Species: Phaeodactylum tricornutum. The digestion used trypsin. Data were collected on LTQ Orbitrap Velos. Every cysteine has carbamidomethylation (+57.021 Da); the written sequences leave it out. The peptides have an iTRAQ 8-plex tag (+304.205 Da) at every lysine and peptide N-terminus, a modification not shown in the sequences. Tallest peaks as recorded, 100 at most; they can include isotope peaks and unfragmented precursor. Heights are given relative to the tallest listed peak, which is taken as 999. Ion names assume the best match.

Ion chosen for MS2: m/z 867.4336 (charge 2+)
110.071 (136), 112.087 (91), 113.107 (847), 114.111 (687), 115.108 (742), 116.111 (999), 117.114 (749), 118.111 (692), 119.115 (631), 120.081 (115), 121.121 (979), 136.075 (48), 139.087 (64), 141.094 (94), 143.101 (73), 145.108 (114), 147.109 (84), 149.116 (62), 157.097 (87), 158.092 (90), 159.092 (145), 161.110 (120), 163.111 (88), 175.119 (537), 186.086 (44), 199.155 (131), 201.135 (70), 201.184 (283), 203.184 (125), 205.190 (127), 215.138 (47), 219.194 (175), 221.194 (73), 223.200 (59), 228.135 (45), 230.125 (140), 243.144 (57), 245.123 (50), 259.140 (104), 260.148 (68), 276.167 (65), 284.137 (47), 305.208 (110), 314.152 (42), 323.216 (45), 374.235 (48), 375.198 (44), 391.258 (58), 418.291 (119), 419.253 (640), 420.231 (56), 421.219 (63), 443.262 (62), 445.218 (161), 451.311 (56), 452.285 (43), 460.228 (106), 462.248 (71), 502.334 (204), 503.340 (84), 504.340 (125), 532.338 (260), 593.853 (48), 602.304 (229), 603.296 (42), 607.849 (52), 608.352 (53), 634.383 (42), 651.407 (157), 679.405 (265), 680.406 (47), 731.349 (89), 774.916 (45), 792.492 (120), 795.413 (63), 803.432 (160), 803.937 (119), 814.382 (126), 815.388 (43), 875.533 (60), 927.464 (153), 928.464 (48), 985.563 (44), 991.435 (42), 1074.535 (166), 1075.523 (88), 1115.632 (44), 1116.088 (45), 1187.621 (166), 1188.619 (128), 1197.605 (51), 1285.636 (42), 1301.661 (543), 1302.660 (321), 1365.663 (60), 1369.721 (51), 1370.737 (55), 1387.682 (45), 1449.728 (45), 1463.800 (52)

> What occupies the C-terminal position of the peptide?
That is arginine (R).

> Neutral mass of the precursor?
With 1.00728 as the proton mass, (m/z − 1.00728) × 2 = 1732.853 Da.

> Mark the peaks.
175.119: y1 +R
276.167: y2 +T
462.248: y3 +W
419.253: b1 +N
532.338: b2 +L
679.405: b3 +F
792.492: b4 +L
158.092: y1-NH3
259.140: y2-NH3
445.218: y3-NH3
602.304: y5-CH4SO
731.349: y6-CH4SO
875.533: b5-CH4SO
391.258: a1
504.340: a2
651.407: a3
112.087: Imm-R-NH3
159.092: Imm-W
113.107: reporter
114.111: reporter
115.108: reporter
116.111: reporter
117.114: reporter
118.111: reporter
119.115: reporter
121.121: reporter
680.406: b3 M+1

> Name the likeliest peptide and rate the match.
#1 NLFLM[Oxidation]EGM[Oxidation]WTR [99%]

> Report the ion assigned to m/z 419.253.
Peak at m/z 419.253, assigned b1: the first residue (N), charge 1+.

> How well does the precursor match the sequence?
Theory gives m/z 867.4365; the error is then -3.3 ppm.